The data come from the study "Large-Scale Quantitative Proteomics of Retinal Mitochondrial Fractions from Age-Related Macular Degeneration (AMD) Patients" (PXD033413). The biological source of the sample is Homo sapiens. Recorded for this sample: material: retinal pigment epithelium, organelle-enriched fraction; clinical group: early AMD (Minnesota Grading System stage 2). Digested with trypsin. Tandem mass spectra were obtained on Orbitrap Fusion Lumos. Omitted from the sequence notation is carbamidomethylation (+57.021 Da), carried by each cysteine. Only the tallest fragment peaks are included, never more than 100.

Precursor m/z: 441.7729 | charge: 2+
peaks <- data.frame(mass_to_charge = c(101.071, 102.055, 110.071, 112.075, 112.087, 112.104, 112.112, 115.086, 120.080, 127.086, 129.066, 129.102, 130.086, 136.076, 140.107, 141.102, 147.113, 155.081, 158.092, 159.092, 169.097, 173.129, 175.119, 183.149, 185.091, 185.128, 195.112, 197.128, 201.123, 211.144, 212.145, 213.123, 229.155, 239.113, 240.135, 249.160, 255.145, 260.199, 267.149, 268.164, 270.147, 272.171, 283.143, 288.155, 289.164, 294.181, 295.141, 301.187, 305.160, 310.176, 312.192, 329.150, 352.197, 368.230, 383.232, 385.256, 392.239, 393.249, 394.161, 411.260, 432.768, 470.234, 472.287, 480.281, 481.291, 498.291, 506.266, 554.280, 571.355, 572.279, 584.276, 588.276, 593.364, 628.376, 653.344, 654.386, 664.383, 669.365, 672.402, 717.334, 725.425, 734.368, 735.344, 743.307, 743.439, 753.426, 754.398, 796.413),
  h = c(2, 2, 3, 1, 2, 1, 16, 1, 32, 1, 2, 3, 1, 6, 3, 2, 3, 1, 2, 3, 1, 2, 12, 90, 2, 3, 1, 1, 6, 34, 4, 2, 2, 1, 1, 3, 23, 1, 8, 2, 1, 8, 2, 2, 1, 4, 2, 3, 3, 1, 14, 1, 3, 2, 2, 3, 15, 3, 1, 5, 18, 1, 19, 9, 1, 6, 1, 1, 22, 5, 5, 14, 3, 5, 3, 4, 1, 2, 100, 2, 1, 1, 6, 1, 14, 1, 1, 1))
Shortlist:
  IPVTVTPR [60%]
  IPTVVTPR [25%]
These differ by one swap of neighbours.
Peak labels, taking the likeliest candidate:
m/z 112.087: imm R-17
m/z 158.092: y1-17
m/z 173.129: internal VT-28
m/z 175.119: y1
m/z 183.149: a2
m/z 197.128: internal PV
m/z 201.123: internal VT
m/z 211.144: b2
m/z 212.145: b2 iso1
m/z 255.145: y2-17
m/z 272.171: y2
m/z 393.249: b4-18
m/z 411.260: b4
m/z 432.768: prec-18^2+
m/z 472.287: y4
m/z 498.291: internal PVTVT
m/z 593.364: b6-18
m/z 654.386: y6-18
m/z 672.402: y6